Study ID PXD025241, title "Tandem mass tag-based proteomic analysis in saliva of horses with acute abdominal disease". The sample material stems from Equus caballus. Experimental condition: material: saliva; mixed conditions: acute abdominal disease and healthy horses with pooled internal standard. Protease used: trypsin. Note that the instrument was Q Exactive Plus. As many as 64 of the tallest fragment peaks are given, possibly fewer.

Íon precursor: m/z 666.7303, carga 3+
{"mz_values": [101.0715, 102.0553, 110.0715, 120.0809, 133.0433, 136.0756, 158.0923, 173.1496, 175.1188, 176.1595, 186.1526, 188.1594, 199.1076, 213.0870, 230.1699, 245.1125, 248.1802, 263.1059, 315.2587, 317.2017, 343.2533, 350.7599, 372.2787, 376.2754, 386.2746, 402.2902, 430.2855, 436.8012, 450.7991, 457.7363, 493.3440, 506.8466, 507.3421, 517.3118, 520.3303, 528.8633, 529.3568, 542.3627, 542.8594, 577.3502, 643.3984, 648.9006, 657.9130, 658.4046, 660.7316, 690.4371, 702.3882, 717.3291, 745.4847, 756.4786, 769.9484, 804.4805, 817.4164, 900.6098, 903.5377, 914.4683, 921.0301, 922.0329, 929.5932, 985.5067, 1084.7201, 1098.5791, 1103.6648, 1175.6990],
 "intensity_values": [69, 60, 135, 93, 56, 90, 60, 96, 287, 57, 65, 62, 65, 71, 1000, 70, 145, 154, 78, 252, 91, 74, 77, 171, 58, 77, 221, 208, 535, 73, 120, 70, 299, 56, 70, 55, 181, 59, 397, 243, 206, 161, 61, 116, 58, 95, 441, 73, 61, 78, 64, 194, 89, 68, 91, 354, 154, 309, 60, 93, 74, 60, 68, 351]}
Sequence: [+229.1629]-LK[+229.1629]AELAPDGQGATLR
ID confidence: confident, 99%
Alternative assignments: n/a
Modifications: a TMT 6/10/11-plex tag on the N-terminus and a TMT 6/10/11-plex tag on K2; Matched intensity: 49%; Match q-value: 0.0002; Neutral mass: 1997.169 Da; Order not fixed by the main ion series: G9-Q10, A12-L14
Fragment assignments: imm. Q = 101.0715, imm. E = 102.0553, y1-NH3 = 158.0923, y1 = 175.1188, cleaved tag = 230.1699, a1 = 315.2587, b1 = 343.2533, b2++ = 350.7599, b3++ = 386.2746, b4++ = 450.7991, y9++ = 457.7363, b5++ = 507.3421, y5 = 517.3118, b6++ = 542.8594, b8++ = 648.9006, parent-H2O+++ = 660.7316, y7 = 702.3882, b11++ = 769.9484, y8 = 817.4164, b14-H2O++ = 903.5377, y9 = 914.4683, y10 = 985.5067, b6 = 1084.7201, y11 = 1098.5791